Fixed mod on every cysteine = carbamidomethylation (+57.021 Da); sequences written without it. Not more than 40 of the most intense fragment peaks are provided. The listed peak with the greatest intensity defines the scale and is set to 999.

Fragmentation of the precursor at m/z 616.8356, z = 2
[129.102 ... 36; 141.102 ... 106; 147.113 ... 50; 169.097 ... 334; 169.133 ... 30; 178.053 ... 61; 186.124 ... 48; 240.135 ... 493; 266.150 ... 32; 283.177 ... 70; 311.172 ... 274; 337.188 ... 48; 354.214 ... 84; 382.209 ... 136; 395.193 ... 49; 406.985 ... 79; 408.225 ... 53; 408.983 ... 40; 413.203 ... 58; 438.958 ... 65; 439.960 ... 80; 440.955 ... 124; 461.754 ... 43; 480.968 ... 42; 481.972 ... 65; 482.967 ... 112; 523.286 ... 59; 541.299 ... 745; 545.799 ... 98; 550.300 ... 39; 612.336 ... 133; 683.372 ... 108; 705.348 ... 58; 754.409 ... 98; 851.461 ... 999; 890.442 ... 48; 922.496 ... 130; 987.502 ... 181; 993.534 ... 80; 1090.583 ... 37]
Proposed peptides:
1. AAPAAPAAAPPAEK	99%
Modifications: none; Chemical formula: C55H89N15O17; Calculated monoisotopic mass: 1231.6561 Da; Error: +0.5 ppm; Bond coverage: 9 of 13; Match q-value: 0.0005; Source protein: Histone H1.2 (H1-2, P15864); Residues: 4-17; Protein's organism: Mus musculus; Specificity: one end was not made by the enzyme
Ion assignments: 129.102 = y1-H2O | 141.102 = internal AP-CO | 147.113 = y1 | 169.097 = internal AP | 240.135 = b3 | 266.150 = internal APP | 283.177 = a4 | 311.172 = b4 | 337.188 = internal PAAP | 354.214 = a5 | 382.209 = b5 | 395.193 = internal PPAE | 408.225 = internal PAAPA | 461.754 = y10++ | 523.286 = y5-H2O | 541.299 = y5 | 545.799 = y12++ | 550.300 = b7 | 612.336 = y6 | 683.372 = y7 | 754.409 = y8 | 851.461 = y9 | 922.496 = y10 | 993.534 = y11 | 1090.583 = y12

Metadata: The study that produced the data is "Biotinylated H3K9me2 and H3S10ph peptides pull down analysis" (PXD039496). The analysed material came from Mus musculus. Recorded for this sample: strain: EGFP-SSC cell line; material: spermatogonial stem cell lysate; treatment: H3S10ph peptide bait; time: 48 h differentiation co-culture; extract: biotin-streptavidin peptide pull-down, on-bead digest. Digestion protease: trypsin. Measured on Orbitrap Fusion Lumos. Peaks come from MaxQuant's processed lists, in which most multiply charged fragments are given as 1+.